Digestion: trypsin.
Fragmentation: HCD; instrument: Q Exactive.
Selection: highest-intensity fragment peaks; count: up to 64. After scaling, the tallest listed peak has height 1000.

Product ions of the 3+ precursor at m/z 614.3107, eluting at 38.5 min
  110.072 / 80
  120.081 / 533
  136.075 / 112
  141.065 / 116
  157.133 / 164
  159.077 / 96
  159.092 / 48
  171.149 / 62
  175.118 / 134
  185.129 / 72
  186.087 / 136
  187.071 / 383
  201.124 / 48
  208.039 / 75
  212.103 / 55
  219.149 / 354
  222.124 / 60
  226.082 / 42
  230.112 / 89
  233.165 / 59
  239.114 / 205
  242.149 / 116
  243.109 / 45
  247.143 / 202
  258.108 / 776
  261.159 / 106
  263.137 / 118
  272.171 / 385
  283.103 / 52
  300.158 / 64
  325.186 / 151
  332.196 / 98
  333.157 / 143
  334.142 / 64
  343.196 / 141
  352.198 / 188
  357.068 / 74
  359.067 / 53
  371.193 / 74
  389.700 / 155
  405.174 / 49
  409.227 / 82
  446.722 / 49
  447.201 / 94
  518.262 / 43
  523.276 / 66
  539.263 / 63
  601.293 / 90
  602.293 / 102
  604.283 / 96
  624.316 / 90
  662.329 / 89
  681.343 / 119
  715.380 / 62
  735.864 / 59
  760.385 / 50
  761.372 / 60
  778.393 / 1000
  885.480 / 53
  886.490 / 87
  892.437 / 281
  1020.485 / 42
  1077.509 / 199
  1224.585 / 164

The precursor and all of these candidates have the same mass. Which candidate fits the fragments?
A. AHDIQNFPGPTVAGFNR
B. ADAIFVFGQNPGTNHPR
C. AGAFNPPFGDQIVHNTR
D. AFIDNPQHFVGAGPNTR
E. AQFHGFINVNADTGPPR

B, peptide ADAIFVFGQNPGTNHPR.

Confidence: 0.99
Ions assigned:
175.118 y1
272.171 y2
409.227 y3
523.276 y4
624.316 y5
681.343 y6
778.393 y7
389.700 y7(2+)
892.437 y8
446.722 y8(2+)
1020.485 y9
1077.509 y10
539.263 y10(2+)
1224.585 y11
662.329 y12(2+)
735.864 y13(2+)
187.071 b2
258.108 b3
371.193 b4
518.262 b5
760.385 y7-18
761.372 y7-17
604.283 y11-17(2+)
159.077 a2
230.112 a3
343.196 a4
157.133 AI-28 internal
185.129 AI internal
186.087 GQ internal
212.103 NP internal
219.149 FV-28 internal
233.165 IF-28 internal
243.109 QN internal
247.143 FV internal
261.159 IF internal
332.196 AIF internal
333.157 FGQ internal
447.201 FGQN internal
110.072 immonium H
120.081 immonium F